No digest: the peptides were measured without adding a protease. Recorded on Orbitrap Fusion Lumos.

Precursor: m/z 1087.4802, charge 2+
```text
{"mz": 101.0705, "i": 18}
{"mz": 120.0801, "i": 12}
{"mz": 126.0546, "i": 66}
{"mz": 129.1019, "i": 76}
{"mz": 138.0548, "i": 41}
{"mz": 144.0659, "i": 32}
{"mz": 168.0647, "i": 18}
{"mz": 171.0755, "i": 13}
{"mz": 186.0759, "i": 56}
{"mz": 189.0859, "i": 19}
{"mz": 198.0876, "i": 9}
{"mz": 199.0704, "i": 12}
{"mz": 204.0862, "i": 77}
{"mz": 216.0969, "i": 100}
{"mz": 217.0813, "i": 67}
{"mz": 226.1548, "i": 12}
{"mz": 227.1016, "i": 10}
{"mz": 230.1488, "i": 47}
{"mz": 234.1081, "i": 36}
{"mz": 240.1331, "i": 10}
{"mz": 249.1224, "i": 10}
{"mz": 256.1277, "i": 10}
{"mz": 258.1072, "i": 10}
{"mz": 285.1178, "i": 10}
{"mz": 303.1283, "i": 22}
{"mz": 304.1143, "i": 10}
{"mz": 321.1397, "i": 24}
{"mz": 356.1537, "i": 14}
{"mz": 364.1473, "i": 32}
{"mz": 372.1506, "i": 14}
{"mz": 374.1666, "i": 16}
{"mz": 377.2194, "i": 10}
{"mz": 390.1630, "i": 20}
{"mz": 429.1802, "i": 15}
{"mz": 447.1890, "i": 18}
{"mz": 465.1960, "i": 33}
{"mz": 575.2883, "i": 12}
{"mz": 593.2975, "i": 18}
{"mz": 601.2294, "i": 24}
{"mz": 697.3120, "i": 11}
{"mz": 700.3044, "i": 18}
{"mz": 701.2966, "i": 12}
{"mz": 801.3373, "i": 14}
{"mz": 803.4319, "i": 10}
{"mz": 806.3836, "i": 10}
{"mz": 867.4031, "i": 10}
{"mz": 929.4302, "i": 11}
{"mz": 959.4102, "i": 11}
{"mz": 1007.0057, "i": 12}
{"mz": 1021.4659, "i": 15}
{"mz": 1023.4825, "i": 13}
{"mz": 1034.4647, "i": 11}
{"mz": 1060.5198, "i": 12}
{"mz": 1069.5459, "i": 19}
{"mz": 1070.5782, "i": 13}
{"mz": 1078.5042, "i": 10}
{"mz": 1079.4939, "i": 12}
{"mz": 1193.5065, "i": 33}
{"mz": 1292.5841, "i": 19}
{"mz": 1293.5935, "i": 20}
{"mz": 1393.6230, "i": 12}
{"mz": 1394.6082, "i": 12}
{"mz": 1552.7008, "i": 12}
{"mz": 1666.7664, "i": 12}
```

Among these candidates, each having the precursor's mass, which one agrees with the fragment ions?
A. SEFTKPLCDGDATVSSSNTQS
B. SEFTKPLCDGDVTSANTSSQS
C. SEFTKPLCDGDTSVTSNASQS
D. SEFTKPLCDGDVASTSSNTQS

B, which is SEFTKPLCDGDVTSANTSSQS. Counting the matched b and y ions gives 9 for A, 13 for B, 10 for C and 10 for D.

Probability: 0.99
What each peak is: 234.1081 [y2 +QS], 321.1397 [y3 +S], 217.0813 [b2 +SE], 364.1473 [b3 +F], 465.1960 [b4 +T], 593.2975 [b5 +K], 803.4319 [b7 +PL], 1021.4659 [b9 +CD], 1078.5042 [b10 +G], 1193.5065 [b11 +D], 1292.5841 [b12 +V], 1393.6230 [b13 +T], 697.3120 [b13++], 216.0969 [y2-H2O], 303.1283 [y3-H2O], 304.1143 [y3-NH3], 390.1630 [y4-H2O], 199.0704 [b2-H2O], 447.1890 [b4-H2O], 575.2883 [b5-H2O], 189.0859 [a2], 374.1666 [int TSAN], 377.2194 [int FTK], 429.1802 [int PLCD], 601.2294 [int PLCDGD], 101.0705 [Q immonium], 120.0801 [F immonium], 1293.5935 [b12 isotope]